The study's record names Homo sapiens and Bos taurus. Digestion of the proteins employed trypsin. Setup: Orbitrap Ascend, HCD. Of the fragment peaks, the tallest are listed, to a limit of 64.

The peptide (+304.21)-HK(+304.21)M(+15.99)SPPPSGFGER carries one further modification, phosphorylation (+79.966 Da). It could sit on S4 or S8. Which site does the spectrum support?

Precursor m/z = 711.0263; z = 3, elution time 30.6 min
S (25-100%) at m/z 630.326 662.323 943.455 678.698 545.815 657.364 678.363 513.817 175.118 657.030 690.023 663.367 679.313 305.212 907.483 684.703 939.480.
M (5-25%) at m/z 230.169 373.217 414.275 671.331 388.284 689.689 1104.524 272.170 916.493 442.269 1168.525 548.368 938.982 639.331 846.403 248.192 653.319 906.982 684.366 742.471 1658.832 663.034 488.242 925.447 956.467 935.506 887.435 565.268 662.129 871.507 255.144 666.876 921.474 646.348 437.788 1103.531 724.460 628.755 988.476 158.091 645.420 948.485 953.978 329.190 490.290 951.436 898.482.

ion(s): y8 at 846.403 and y9 at 943.455 | fits: S4 | does not fit: S8. The site of modification is S4; the peptide is (+304.21)-HK(+304.21)M(+15.99)S(+79.97)PPPSGFGER.

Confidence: 0.98
Assignments: 158.091 y1-NH3, 175.118 y1, 305.212 tag ion, 414.275 a1, 437.788 b2++, 442.269 b1, 545.815 b4-H3PO4++, 565.268 y5, 678.363 precursor-H3PO4+++, 678.698 precursor-H3PO4+++ iso1, 689.689 precursor-CH4SO+++, 690.023 precursor-CH4SO+++ iso1, 846.403 y8, 925.447 y9-H2O, 943.455 y9